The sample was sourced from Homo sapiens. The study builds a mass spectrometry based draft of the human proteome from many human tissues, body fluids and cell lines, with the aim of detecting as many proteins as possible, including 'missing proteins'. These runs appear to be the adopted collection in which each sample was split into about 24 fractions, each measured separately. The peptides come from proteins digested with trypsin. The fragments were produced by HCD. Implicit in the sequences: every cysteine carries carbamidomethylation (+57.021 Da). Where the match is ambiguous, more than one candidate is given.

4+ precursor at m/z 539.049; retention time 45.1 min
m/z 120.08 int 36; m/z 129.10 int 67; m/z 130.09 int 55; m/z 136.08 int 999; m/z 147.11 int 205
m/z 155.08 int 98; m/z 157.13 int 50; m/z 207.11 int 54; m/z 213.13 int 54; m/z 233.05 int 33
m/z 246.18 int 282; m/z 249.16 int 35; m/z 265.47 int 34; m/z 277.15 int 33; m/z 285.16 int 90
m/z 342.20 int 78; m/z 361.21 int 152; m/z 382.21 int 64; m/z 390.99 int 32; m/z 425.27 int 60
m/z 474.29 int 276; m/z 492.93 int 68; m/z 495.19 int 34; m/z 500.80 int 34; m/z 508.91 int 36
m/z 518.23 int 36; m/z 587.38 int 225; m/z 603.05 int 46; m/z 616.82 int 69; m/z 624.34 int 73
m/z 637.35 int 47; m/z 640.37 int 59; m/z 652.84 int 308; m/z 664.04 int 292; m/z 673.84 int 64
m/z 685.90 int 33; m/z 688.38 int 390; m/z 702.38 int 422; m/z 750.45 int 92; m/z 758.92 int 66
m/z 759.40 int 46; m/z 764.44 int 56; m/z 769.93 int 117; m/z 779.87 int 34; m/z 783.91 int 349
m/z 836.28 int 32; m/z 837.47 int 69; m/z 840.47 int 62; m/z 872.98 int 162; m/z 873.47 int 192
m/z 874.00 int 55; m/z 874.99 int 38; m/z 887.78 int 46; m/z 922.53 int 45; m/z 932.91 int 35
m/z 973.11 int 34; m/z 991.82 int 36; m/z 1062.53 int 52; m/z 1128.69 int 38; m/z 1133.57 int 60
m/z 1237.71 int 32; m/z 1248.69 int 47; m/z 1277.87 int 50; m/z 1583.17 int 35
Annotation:
| m/z | ion |
|---|---|
| 120.08 | imm(F) |
| 129.10 | y_1-H2O |
| 130.09 | y_1-NH3 |
| 136.08 | imm(Y) |
| 147.11 | y_1 |
| 207.11 | a_2 |
| 246.18 | y_2 |
| 342.20 | LID internal |
| 361.21 | y_3 |
| 474.29 | y_4 |
| 587.38 | y_5 |
| 637.35 | b_5 |
| 652.84 | b_11++ |
| 664.04 | y_17+++ |
| 702.38 | b_12++ |
| 758.92 | y_13++ |
| 783.91 | b_13++ |
| 1133.57 | y_10-NH3 |
ID: YAVRFIPREN[+0.9840]GVYLIDVK
Probability correct: 99%
Next best: -
Elemental formula: C101H157N25O27; Theoretical neutral mass: 2152.1681 Da; Bond coverage: 9 of 17; Order not shown by the fragments: A2-F5, I6-G11